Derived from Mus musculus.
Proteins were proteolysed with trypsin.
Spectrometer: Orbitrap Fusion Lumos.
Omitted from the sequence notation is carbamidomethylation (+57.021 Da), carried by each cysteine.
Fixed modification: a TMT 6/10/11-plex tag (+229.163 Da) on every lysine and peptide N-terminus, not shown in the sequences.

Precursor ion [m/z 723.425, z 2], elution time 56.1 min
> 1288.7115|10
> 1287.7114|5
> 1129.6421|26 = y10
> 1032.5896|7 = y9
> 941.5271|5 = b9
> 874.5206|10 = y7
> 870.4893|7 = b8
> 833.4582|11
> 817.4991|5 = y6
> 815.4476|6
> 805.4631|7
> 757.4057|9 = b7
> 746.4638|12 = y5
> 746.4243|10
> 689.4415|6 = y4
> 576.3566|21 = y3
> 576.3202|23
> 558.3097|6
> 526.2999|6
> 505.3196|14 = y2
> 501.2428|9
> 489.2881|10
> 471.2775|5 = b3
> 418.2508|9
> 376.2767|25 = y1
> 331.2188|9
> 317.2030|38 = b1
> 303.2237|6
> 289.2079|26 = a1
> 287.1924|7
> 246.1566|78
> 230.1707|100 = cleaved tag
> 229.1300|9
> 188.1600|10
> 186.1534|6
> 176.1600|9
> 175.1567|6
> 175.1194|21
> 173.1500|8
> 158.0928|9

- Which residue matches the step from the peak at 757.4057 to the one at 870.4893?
  The separation is 113.0836, consistent with leucine or isoleucine (L/I) at residue mass 113.0841.

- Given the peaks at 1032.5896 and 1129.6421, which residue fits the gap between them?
  The gap amounts to 97.0525; the matching residue is proline (P) at residue mass 97.0528.

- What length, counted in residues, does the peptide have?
  11 residues.

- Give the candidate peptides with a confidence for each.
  {"SPGTGAGLAEK": "99%"}

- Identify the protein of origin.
  Gap junction beta-1 protein (Gjb1, P28230), residues 266 to 276.

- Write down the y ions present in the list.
  y1, y2, y3, y4, y5, y6, y7, y9 and y10.